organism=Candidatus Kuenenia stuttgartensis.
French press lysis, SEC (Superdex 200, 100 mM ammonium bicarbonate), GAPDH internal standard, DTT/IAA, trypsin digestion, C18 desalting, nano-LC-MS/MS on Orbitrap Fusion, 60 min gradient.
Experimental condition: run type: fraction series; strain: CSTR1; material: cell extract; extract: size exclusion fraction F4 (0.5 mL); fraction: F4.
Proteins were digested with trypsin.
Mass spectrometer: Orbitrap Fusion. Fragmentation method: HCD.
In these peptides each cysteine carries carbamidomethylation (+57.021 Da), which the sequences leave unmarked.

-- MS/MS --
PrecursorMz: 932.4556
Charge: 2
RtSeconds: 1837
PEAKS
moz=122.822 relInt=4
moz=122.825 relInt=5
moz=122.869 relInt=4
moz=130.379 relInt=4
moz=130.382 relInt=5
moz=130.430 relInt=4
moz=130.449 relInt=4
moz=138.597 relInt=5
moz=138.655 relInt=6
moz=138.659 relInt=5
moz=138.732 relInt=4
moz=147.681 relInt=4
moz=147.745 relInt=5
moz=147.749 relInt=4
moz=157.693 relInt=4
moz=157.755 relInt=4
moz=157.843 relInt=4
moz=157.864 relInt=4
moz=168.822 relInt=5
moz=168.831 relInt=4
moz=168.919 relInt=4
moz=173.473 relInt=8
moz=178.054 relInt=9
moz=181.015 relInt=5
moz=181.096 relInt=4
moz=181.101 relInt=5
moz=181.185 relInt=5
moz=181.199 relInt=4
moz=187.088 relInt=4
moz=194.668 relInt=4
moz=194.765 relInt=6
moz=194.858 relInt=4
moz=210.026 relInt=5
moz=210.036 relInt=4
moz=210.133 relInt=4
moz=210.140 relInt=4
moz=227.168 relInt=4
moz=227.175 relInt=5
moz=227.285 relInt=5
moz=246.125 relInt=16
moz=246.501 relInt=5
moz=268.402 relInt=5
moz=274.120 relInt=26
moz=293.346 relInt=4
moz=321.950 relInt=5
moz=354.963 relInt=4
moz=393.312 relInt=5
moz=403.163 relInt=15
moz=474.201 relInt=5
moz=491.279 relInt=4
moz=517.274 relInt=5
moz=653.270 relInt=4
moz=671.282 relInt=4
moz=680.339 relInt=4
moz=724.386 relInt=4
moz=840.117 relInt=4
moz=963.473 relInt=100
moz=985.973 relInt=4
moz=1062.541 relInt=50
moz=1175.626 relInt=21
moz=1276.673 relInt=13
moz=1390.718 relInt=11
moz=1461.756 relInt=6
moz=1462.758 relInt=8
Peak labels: y5 517.274, y6 680.339, y8 963.473, y9 1062.541, y10 1175.626, y11 1276.673, y12 1390.718, y13 1461.756, b2 274.120, b3 403.163, b4 474.201, b6-H2O 671.282, a2 246.125, y13 iso1 1462.758
Rank 1: SWEANTIVPWYAEAAR (0.99)
Elemental formula: C86H122N22O25 | Theoretical neutral mass: 1862.8951 Da | Explained intensity: 55% | Bonds covered: 9 of 15 | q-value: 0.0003 | Specificity: one end was not made by the enzyme | Order not fixed by the main ion series: S1-W2, P9-W10, A12-R16